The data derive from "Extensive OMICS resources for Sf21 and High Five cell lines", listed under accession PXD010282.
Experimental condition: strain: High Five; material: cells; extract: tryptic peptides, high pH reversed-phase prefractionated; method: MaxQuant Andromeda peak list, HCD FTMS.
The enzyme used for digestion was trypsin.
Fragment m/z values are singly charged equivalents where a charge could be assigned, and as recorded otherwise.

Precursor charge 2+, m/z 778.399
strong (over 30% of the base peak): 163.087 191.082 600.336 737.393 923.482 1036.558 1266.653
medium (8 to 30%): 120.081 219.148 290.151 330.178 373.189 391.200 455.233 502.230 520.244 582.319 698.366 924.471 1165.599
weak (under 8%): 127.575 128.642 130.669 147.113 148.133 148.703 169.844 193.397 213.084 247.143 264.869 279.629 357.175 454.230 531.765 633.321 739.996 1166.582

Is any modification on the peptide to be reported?
Yes, it carries carbamylation on the N-terminus.

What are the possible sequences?
[+43.0058]-FVTEIWHPNIEK
ID confidence: 90%

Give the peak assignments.
120.081: imm. F; 147.113: y1; 163.087: a1; 191.082: b1; 290.151: b2; 357.175: NIE internal; 373.189: b3-H2O; 391.200: b3; 454.230: PNIE internal; 502.230: b4-H2O; 520.244: b4; 582.319: y5-H2O; 600.336: y5; 633.321: b5; 737.393: y6; 923.482: y7; 1036.558: y8; 1165.599: y9; 1266.653: y10

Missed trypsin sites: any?
No site was missed.

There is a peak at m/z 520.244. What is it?
m/z 520.244, ion b4, the first 4 residues (FVTE), charge 1+.

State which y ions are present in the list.
y1, y5, y6, y7, y8, y9 and y10.

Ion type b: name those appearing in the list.
b1, b2, b3, b4 and b5.